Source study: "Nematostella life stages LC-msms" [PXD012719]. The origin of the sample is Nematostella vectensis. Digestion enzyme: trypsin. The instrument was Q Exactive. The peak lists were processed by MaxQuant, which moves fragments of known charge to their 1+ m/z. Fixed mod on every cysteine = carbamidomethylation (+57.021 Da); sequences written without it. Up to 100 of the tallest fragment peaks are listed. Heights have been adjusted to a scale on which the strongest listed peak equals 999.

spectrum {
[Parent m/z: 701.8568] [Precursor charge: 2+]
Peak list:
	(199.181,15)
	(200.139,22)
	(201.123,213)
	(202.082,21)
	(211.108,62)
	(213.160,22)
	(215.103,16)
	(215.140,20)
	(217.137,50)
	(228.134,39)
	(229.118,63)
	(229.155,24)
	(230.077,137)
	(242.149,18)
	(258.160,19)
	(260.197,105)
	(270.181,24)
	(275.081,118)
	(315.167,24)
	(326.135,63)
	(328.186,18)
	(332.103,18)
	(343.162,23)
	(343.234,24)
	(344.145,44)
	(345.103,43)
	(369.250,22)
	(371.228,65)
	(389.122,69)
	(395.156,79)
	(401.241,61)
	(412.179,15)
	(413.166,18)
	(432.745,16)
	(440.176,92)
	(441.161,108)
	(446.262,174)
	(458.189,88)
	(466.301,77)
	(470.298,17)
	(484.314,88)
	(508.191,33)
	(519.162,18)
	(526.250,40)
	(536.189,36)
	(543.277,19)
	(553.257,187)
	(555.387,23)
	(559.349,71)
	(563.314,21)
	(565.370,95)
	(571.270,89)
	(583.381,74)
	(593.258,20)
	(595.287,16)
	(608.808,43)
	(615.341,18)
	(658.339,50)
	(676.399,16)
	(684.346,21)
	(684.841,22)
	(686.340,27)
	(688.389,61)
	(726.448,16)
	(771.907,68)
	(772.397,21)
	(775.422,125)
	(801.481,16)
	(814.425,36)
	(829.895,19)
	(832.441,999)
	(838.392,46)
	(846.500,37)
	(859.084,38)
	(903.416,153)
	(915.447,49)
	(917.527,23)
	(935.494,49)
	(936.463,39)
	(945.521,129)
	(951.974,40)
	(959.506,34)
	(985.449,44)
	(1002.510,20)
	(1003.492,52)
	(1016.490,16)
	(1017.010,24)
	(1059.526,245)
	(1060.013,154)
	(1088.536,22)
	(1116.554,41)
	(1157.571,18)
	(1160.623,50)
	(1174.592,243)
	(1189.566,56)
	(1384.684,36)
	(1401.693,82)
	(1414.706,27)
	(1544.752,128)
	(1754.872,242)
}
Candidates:
1. EVDNLGSEIGELK (near certain, 99%)
Modifications: none | Formula: C59H99N15O24 | Monoisotopic mass: 1401.6987 Da | Bond coverage: 9 of 12 | Neutral mass: 1401.699 Da | Residues the ladder does not order: E1-V2, G10-E11, L12-K13
Peaks accounted for: {"200.139": "NL-CO internal", "201.123": "a2", "202.082": "DN-CO internal", "211.108": "b2-H2O", "215.103": "VD internal", "228.134": "NL internal", "229.118": "b2", "230.077": "DN internal", "260.197": "y2", "326.135": "b3-H2O", "343.162": "DNL internal", "344.145": "b3", "371.228": "y3-H2O", "440.176": "b4-H2O", "441.161": "b4-NH3", "446.262": "y4", "458.189": "b4", "543.277": "a5", "553.257": "b5-H2O", "559.349": "y5", "571.270": "b5", "688.389": "y6", "775.422": "y7", "814.425": "y8-H2O", "832.441": "y8", "945.521": "y9", "1157.571": "y11-NH3", "1174.592": "y11"}